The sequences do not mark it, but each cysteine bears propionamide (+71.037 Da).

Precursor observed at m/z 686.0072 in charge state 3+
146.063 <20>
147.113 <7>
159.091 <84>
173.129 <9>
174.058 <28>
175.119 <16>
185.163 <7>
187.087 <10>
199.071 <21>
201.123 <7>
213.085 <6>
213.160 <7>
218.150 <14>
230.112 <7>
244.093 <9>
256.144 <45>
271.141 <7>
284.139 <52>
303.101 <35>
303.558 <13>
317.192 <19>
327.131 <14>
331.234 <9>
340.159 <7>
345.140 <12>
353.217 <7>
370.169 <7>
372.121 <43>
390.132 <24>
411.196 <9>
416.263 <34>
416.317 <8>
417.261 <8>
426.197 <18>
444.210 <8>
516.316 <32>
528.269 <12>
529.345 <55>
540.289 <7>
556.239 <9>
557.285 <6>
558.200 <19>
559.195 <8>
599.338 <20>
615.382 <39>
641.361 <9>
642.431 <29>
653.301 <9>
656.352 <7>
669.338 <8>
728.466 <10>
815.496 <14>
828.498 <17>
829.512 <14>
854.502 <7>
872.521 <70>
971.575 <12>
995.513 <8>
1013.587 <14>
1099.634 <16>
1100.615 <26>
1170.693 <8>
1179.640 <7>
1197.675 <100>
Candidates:
1) (+42.01)-MESWPWPSGGAWLLVAAR (secure, 99%)
Modifications: acetylation on the N-terminus
Monoisotopic mass: 2055.0037 Da
Precursor error: -1.9 ppm
Protein match: 11-beta-hydroxysteroid dehydrogenase type 2 (HSD11B2, F1N3U0)
Organism: Bos taurus
Order not shown by the fragments: W4-W6, G9-A11
Peak labels:
146.063 <20> a1
147.113 <7> ?
159.091 <84> immonium W
173.129 <9> ?
174.058 <28> b1
175.119 <16> y1
185.163 <7> LV-CO internal
187.087 <10> ?
199.071 <21> ?
201.123 <7> ?
213.085 <6> ?
213.160 <7> LV internal
218.150 <14> ?
230.112 <7> ?
244.093 <9> ?
256.144 <45> WP-CO internal
271.141 <7> ?
284.139 <52> WP internal
303.101 <35> b2
303.558 <13> ?
317.192 <19> y3
327.131 <14> ?
331.234 <9> ?
340.159 <7> ?
345.140 <12> ?
353.217 <7> ?
370.169 <7> PSGGA internal
372.121 <43> b3-H2O
390.132 <24> b3
411.196 <9> ?
416.263 <34> y4
416.317 <8> ?
417.261 <8> ?
426.197 <18> ?
444.210 <8> ?
516.316 <32> ?
528.269 <12> ?
529.345 <55> y5
540.289 <7> ?
556.239 <9> ?
557.285 <6> ?
558.200 <19> b4-H2O
559.195 <8> ?
599.338 <20> y12²⁺
615.382 <39> ?
641.361 <9> ?
642.431 <29> y6
653.301 <9> ?
656.352 <7> ?
669.338 <8> ?
728.466 <10> ?
815.496 <14> ?
828.498 <17> y7
829.512 <14> ?
854.502 <7> ?
872.521 <70> ?
971.575 <12> ?
995.513 <8> ?
1013.587 <14> y10
1099.634 <16> ?
1100.615 <26> y11
1170.693 <8> ?
1179.640 <7> ?
1197.675 <100> y12

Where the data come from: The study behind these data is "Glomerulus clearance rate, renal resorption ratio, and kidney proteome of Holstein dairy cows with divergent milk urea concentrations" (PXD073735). The biological material was derived from Bos taurus. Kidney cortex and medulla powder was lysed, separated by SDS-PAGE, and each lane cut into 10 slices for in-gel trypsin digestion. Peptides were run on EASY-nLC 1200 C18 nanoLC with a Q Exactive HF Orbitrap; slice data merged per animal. Experimental condition: strain: German Holstein; material: kidney cortex and medulla; medium: total mixed ration, 15% crude protein. The protein sample was treated with trypsin for digestion. Source instrument: Q Exactive HF.